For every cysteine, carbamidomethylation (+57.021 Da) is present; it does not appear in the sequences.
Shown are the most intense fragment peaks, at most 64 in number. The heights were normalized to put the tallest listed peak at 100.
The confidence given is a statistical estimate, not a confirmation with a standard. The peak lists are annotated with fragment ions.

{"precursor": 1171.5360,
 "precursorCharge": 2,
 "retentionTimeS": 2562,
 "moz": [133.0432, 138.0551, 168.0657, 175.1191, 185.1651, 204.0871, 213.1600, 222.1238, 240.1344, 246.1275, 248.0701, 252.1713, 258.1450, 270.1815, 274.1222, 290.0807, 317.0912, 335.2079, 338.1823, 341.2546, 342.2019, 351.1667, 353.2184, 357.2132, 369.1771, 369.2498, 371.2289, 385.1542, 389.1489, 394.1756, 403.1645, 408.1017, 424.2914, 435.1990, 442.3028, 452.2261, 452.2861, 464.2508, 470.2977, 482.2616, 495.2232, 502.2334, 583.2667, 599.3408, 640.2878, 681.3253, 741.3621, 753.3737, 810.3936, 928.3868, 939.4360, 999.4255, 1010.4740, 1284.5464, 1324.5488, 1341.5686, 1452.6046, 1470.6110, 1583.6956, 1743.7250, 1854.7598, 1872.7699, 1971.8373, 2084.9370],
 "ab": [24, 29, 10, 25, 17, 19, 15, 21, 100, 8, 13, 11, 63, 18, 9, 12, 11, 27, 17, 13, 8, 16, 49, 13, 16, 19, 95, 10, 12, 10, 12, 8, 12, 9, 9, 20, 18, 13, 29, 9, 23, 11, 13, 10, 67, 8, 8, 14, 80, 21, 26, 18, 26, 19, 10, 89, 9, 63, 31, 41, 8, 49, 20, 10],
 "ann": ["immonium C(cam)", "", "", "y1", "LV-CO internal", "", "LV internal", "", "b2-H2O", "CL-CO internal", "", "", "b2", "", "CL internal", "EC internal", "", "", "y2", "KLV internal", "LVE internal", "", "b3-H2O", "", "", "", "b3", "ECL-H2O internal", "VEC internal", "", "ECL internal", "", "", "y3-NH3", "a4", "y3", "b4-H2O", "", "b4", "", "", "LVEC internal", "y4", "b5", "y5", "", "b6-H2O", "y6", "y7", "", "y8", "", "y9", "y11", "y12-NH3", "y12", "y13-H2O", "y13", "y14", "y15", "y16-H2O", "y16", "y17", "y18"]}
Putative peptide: EKLVECLEGNCAEGLGMNYR (firm)
Molecular formula: C96H156N28O34S3; Mass error: +3.1 ppm; Matched intensity: 77%; Taxon: Equus caballus; Precursor neutral mass: 2341.057 Da

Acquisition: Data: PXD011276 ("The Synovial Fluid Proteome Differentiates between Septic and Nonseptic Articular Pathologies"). Sample species: Equus caballus. Experimental condition: material: synovial fluid; health: healthy; collection: post mortem, abattoir; extract: ProteoMiner low-abundance protein enrichment, on-bead tryptic digest. Proteolysis was carried out with trypsin. For these measurements the instrument was Q Exactive.